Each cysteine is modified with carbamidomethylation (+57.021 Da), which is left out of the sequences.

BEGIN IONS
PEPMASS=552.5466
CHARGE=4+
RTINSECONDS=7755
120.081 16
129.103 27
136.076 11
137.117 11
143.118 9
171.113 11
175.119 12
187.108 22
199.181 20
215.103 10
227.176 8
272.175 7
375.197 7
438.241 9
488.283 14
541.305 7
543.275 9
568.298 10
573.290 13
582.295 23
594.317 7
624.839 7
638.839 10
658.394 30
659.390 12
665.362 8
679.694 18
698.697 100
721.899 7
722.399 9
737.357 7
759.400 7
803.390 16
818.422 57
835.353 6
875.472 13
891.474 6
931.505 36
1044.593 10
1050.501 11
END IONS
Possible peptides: {"IGGAQN[Deamidated]RSYSKLLCGLLAER": "65%", "IGGAQ[Deamidated]NRSYSKLLCGLLAER": "30%"}
Same sequence; the site is what is uncertain.
Protein: Macrophage migration inhibitory factor (MIF, P14174)
Neutral mass: 2206.157 Da
Peak identities (best match): 136.076: Imm-Y, 143.118: a(2), 171.113: b(2), 175.119: y(1), 199.181: internal LL-CO, 227.176: internal LL, 375.197: y(3), 488.283: y(4), 573.290: b(11)-H2O++, 582.295: b(11)++, 594.317: y(15)+++, 638.839: b(12)++, 658.394: y(6), 679.694: y(18)+++, 698.697: y(19)+++, 818.422: y(7), 931.505: y(8), 1044.593: y(9)

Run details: Sample organism: Homo sapiens. Experimental condition: material: prostate tissue, FFPE radical prostatectomy; extract: whole cell protein extract, FASP digest; method: super-SILAC spike-in, SAX fractionation, Q Exactive. Protein cleavage by trypsin. How were the ions fragmented? By HCD.